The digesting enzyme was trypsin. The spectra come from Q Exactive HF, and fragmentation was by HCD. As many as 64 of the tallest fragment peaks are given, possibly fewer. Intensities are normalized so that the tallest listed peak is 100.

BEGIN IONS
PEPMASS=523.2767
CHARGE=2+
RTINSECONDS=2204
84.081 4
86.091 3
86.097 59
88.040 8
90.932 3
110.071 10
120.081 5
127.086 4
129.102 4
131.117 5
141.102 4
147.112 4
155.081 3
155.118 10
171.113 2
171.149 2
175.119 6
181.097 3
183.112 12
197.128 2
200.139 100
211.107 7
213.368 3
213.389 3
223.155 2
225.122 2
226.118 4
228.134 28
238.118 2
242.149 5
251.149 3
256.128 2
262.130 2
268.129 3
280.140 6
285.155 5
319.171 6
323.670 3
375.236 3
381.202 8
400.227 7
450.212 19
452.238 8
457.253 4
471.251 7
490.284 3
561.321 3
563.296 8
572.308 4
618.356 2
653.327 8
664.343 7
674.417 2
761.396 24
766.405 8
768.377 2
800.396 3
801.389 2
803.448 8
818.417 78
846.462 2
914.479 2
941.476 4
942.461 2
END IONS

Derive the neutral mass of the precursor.
1044.539 Da, calculated as (m/z − 1.00728) × 2.

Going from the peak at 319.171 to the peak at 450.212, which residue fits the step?
Gap: 131.041 | Match: methionine (M) | Residue mass: 131.040

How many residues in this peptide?
Residue count: 10.

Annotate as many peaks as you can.
y1 +R at 175.119; y3 +SG at 319.171; y4 +M at 450.212; y5 +I at 563.296; y6 +T at 664.343; y7 +P at 761.396; y7++ at 381.202; y8 +G at 818.417; b2 +NI at 228.134; b3 +G at 285.155; y6-H2O++ at 323.670; y8-NH3 at 801.389; y9-NH3 at 914.479; y9-H2O++ at 457.253; b2-NH3 at 211.107; b3-NH3 at 268.129; a2 at 200.139; internal-GP-CO at 127.086; internal-GP at 155.081; internal-IG at 171.113; internal-GPT-H2O at 238.118; internal-GPT at 256.128; imm. L/I at 86.097

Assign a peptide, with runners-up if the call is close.
NIGPTIMSGR (prob. 0.99)

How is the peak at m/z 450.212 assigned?
The peak at m/z 450.212 is y4: the last 4 residues (MSGR), charge 1+.

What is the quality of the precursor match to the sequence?
The calculated m/z equals 523.2766; accordingly, the error equals +0.2 ppm.

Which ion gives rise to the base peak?
m/z 200.139 represents a2, namely the first 2 residues (NI), charge 1+, minus CO.